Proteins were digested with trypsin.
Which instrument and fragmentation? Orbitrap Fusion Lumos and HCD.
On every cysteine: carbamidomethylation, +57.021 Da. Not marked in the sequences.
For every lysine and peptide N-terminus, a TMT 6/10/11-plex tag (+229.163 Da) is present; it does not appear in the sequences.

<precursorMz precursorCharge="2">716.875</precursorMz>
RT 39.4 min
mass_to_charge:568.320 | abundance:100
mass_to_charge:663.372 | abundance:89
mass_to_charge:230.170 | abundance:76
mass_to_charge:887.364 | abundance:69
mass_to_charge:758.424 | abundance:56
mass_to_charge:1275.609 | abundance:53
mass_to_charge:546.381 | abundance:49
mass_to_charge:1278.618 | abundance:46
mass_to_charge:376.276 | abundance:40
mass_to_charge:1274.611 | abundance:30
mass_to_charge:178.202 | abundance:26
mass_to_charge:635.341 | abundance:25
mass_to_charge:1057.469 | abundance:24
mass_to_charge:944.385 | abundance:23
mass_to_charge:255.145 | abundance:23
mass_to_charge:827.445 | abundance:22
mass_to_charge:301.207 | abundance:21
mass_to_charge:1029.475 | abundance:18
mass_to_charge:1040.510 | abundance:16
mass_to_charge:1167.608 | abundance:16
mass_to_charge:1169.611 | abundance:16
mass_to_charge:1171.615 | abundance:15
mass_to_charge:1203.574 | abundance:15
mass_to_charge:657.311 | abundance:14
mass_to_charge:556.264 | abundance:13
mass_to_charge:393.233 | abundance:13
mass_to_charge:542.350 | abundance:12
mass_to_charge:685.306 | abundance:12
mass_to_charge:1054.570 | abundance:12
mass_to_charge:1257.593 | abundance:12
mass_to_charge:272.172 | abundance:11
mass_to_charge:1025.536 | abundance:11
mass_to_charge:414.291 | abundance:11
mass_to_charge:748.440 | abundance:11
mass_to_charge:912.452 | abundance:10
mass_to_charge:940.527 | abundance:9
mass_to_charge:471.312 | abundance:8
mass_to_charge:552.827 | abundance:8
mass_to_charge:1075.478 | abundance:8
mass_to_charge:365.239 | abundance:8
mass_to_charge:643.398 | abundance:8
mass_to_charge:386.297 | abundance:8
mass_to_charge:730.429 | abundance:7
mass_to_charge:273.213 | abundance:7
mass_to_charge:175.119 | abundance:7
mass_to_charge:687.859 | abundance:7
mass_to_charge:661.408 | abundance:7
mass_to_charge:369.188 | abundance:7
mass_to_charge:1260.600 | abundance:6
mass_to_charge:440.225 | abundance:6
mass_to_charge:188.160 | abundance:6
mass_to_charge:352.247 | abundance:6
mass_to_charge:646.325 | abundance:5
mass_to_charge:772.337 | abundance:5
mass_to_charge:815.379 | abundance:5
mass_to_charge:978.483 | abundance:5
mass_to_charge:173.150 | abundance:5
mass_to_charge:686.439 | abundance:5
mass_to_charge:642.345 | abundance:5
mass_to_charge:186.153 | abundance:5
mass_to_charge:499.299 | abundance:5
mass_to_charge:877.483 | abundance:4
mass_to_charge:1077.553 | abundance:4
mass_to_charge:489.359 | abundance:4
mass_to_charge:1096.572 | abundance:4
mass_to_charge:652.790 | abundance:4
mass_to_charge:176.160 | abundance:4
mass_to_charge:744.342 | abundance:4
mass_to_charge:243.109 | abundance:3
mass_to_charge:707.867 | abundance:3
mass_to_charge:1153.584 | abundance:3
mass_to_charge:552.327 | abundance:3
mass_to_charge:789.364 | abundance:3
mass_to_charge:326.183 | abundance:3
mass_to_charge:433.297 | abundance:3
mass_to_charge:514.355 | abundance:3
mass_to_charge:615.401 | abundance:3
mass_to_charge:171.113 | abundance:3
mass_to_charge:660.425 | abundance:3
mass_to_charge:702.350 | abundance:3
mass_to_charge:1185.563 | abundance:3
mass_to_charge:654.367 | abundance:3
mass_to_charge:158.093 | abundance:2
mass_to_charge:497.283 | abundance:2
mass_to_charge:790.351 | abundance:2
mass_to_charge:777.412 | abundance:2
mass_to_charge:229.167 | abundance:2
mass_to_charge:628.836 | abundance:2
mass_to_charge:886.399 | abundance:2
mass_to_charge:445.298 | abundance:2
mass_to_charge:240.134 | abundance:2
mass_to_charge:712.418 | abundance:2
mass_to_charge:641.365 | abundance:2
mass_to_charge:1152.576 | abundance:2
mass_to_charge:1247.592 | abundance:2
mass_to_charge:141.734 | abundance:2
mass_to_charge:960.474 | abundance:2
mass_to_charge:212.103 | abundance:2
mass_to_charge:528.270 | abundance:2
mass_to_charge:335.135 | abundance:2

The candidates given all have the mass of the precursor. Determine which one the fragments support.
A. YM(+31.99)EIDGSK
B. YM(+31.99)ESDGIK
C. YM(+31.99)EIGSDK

B.

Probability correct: 90%
Peak labels: 230.170 [tag ion] | 365.239 [a1] | 376.276 [y1] | 393.233 [b1] | 489.359 [y2] | 528.270 [a2] | 546.381 [y3] | 556.264 [b2] | 643.398 [y4-H2O] | 657.311 [a3] | 661.408 [y4] | 685.306 [b3] | 707.867 [precursor-H2O++] | 730.429 [y5-H2O] | 744.342 [a4] | 748.440 [y5] | 772.337 [b4] | 877.483 [y6] | 887.364 [b5] | 944.385 [b6] | 1029.475 [a7] | 1040.510 [y7] | 1057.469 [b7]